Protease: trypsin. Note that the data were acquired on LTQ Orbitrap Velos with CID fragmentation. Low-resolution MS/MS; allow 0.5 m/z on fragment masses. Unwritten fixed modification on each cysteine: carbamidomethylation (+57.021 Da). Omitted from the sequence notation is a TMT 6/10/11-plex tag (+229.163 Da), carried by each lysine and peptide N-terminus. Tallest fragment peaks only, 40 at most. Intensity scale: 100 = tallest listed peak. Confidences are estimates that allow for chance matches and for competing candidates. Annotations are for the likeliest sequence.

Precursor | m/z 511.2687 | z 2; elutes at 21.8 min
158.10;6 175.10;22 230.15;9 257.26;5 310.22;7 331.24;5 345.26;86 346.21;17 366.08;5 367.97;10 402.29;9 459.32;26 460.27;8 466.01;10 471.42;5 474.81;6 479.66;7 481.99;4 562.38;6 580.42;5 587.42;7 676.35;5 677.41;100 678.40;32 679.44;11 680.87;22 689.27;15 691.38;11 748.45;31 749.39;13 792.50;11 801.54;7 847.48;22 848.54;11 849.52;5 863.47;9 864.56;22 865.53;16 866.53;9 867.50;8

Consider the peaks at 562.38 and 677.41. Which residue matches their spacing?
The peaks are 115.03 apart, matching aspartate (D) with residue mass 115.03.

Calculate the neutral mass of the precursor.
1020.523 Da, from (m/z − 1.00728) × 2.

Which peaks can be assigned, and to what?
175.10: y1 +R, 345.26: y3 +AV, 691.38: y6 +ACD, 331.24: b1 +T, 402.29: b2 +A, 562.38: b3 +C, 677.41: b4 +D, 748.45: b5 +A, 847.48: b6 +V, 158.10: y1-NH3, 257.26: y2-NH3, 678.40: b4 M+1, 749.39: b5 M+1, 848.54: b6 M+1

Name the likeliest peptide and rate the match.
TACDAVR
Confidence: near certain, 99%
Alternative assignments: nothing close

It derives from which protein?
Nuclear pore protein (PECAL_6P10680, A0A8J2T2I6), residues 254 to 260.

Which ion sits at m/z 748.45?
It is b5 at m/z 748.45: the first 5 residues (TACDA), charge 1+.